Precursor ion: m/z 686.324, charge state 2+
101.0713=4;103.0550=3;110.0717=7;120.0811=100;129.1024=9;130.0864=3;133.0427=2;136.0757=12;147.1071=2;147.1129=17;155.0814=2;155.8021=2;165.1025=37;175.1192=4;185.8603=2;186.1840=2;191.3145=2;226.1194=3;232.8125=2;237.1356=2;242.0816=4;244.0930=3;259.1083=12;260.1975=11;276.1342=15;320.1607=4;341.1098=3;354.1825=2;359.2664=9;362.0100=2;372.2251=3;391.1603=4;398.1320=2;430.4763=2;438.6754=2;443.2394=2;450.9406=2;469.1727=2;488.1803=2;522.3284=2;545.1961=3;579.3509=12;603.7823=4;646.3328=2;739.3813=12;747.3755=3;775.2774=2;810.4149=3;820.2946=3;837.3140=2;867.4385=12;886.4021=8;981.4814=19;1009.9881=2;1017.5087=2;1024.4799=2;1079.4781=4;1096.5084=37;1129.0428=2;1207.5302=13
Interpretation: FQDNGAC[Carbamidomethyl]GYVLK (0.99)
Mods: carbamidomethylation on C7 | Molecular formula: C60H90N16O19S | Calculated mass: 1370.6289 Da | Bonds covered: 10 of 11 | Source protein: 1-phosphatidylinositol 4,5-bisphosphate phosphodiesterase delta-1 (PLCD1, P51178) | Residues: 593-604 | Organism: Homo sapiens | Neutral mass: 1370.633 Da
What each peak is: imm(Q) 101.07, imm(F) 120.08, y1-H2O 129.10, y1-NH3 130.09, imm(C(cam)) 133.04, imm(Y) 136.08, y1 147.11, internal QD 244.09, b2-NH3 259.11, y2 260.20, b2 276.13, internal GYV 320.16, y3 359.27, b3 391.16, b4-NH3 488.18, y4 522.33, b5-NH3 545.20, y5 579.35, y11-H2O++ 603.78, y6 739.38, b7-H2O 775.28, y7 810.41, y8 867.44, y9 981.48, y10-NH3 1079.48, y10 1096.51, b11-H2O 1207.53

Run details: The sample analysed here came from Homo sapiens. Experimental condition: material: stimulated saliva; extract: LysC and trypsin digest; method: nano-LC C18 reversed phase, Q Exactive HF, top12 DDA HCD. Peptides were generated by digestion with trypsin. Fragmentation was carried out by HCD.